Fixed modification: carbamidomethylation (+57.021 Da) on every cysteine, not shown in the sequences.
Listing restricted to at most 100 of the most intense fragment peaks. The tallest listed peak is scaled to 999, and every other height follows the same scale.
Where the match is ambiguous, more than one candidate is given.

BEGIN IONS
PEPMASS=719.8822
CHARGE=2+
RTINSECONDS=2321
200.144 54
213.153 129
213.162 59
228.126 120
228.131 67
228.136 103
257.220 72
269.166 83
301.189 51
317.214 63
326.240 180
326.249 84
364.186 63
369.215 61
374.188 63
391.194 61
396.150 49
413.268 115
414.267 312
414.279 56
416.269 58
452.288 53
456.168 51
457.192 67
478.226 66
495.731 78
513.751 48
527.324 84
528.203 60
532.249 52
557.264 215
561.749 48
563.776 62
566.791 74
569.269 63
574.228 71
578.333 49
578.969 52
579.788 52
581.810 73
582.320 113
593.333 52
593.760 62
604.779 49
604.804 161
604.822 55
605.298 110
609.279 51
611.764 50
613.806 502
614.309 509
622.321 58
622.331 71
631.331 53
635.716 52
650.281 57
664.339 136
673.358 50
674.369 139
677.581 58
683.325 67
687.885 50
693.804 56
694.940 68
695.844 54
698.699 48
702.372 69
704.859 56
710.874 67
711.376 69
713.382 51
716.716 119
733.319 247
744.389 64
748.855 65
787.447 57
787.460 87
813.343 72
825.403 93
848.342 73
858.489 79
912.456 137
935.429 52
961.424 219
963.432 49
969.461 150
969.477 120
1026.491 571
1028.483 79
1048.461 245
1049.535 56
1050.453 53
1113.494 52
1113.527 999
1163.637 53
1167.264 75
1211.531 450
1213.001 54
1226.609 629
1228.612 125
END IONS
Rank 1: IVLSGGSTM[+15.9949]YPGLK [very likely, 85%] / IVLSGGSTMYP[+15.9949]GLK [long shot, 10%]
The peaks do not settle the modification site.
Mods: oxidation on M9 | Chemical formula: C64H107N15O20S | Error: -2.7 ppm | Share of listed intensity explained: 46% | Bonds covered: 8 of 13 | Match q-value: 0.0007 | From protein: Actin, cytoplasmic 2 (NEF87_003313, A0ABY6HUK8) | Protein positions: 300-313 | Peptide ends: one end was not made by the enzyme | Stretches of unproven order: I1-V2, T8-Y10, G12-K14
Matched peaks, assuming the first: y11 1113.527, y12 1226.609, y10 1026.491, y12 2+ isotope 614.309, y12 2+ 613.806, y4 414.267, y11 2+ 557.264, b3 326.240, y12-H2O 2+ 604.804, y8 912.456, y9 969.477, b4 413.268, y12-NH3 2+ 605.298, y7 825.403, b6 527.324, y12-CH4SO 2+ 581.810, precursor-NH3 2+ 711.376, precursor-H2O 2+ 710.874, y3 317.214, b2 213.162, b5-H2O 452.288, precursor-CH4SO 2+ 687.885, y10 2+ 513.751

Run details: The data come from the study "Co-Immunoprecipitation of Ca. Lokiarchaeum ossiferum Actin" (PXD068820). Source species: Candidatus Lokiarchaeum ossiferum. The study asks which proteins interact with the archaeal actin homologue (Lokiactin) in the Asgard archaeon Candidatus Lokiarchaeum ossiferum, as part of work on actin-dependent protrusion dynamics and crawling motility. Formaldehyde-crosslinked enrichment cultures were lysed, and Lokiactin complexes were immunoprecipitated with an anti-Lokiactin antibody, with IgG beads as the negative control, in replicate pull-downs. Conditions of this sample: material: formaldehyde-crosslinked cell lysate; treatment: anti-Lokiactin antibody pull-down; extract: immunoprecipitation, on-bead digest. Proteins were proteolysed with trypsin. Note that the instrument was timsTOF HT.